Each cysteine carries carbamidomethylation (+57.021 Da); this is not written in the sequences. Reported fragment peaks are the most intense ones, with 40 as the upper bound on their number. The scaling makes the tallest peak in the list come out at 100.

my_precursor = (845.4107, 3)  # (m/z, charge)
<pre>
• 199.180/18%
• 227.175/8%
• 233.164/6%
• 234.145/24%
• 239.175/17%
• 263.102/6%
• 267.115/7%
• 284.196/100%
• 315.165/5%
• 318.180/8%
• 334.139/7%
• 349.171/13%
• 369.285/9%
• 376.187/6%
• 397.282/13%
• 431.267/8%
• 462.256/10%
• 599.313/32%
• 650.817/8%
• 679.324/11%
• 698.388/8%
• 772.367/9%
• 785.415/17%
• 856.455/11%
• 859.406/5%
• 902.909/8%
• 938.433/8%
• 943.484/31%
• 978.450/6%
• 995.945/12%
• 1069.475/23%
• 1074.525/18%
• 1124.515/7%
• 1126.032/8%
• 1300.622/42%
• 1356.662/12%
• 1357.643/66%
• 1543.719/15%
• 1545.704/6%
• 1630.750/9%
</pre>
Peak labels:
m/z 284.196: b3
m/z 1357.643: y13
m/z 1300.622: y12
m/z 599.313: y5
m/z 943.484: y9
m/z 234.145: y2
m/z 1069.475: y20^2
m/z 199.180: int. LL-CO
m/z 1074.525: y10
m/z 785.415: y7
m/z 1543.719: y14
m/z 349.171: y3
m/z 397.282: b4
m/z 995.945: y19^2
m/z 856.455: y8
m/z 679.324: y13^2
m/z 462.256: y4
m/z 1630.750: y15
m/z 369.285: a4
m/z 772.367: y14^2
m/z 902.909: y17^2
m/z 227.175: int. LL
m/z 938.433: y18^2
m/z 650.817: y12^2
m/z 698.388: y6
m/z 1126.032: y21^2
m/z 334.139: int. FDA
m/z 263.102: int. FD
m/z 376.187: int. IFD
m/z 859.406: y16^2
Plausible peptides:
- GLLIFDASSSWGPQ[Deamidated]MSASVHLDSK 98%
Monoisotopic mass: 2533.2159 Da
Precursor error: -2.2 ppm
Intensity explained: 87%
Cleavages seen: 19 of 23
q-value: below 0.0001
Protein: Apolipoprotein B-100 (APOB, P04114)
Taxon: Homo sapiens
Observed mass: 2533.210 Da
Order not shown by the fragments: G1-L3, P13-Q14, S23-K24

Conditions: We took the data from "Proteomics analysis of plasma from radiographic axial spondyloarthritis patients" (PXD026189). The sample was sourced from Homo sapiens. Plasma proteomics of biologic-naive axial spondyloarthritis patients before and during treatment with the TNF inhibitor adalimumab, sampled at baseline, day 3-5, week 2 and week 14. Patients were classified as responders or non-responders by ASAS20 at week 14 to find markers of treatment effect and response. Sample details: material: depleted plasma; treatment: adalimumab; clinical group: axial spondyloarthritis, responder. The sample was digested using trypsin. Run on Q Exactive HF.